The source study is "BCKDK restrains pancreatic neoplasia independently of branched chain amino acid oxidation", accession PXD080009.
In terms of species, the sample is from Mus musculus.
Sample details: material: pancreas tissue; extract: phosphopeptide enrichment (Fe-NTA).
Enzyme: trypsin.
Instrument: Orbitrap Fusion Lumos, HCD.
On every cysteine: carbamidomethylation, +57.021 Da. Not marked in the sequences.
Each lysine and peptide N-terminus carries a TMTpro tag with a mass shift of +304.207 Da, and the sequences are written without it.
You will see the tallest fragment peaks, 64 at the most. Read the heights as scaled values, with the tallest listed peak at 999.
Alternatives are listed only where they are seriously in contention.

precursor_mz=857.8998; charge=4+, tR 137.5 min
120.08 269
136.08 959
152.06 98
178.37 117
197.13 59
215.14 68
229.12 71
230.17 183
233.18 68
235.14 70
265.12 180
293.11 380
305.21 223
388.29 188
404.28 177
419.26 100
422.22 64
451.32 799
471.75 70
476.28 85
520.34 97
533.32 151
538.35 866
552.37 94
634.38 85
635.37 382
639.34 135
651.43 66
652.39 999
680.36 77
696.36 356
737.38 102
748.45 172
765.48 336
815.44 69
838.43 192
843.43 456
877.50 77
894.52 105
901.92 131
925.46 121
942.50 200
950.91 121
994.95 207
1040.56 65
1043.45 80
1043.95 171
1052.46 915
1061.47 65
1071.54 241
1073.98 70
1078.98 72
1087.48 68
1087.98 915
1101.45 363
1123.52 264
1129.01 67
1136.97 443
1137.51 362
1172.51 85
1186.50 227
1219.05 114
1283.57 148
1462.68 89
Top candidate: NGYGFVEFEDS[Phospho]RDADDAVYELNSK (prob. 99%)
Elemental formula: C135[13C]14H221N32[15N]4O54P
Monoisotopic mass: 3427.5743 Da
Matched intensity: 81%
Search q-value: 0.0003
Source protein: Serine/arginine-rich splicing factor 6 (Srsf6, Q3TWW8)
Residues: 35-58
Neutral mass: 3427.570 Da
Assigned peaks: {"120.08": "imm(F)", "136.08": "imm(Y)", "229.12": "int VE", "265.12": "int YE-28", "293.11": "int YE", "305.21": "tag ion", "419.26": "b1", "451.32": "y1", "476.28": "b2", "520.34": "y2-18", "538.35": "y2", "634.38": "y3-18", "635.37": "y3-17", "639.34": "b3", "652.39": "y3", "696.36": "b4", "748.45": "y4-17", "765.48": "y4", "815.44": "a5", "843.43": "b5", "877.50": "y5-17", "894.52": "y5", "901.92": "b13-98^2", "942.50": "b6", "950.91": "b13^2", "994.95": "b15-98^2", "1040.56": "y6-17", "1043.95": "b15^2", "1052.46": "b16-98^2", "1071.54": "b7", "1087.98": "b17-98^2", "1101.45": "b16^2", "1136.97": "b17^2", "1137.51": "b18-98^2", "1186.50": "b18^2", "1219.05": "b19-98^2", "1283.57": "b20-98^2", "1462.68": "b10"}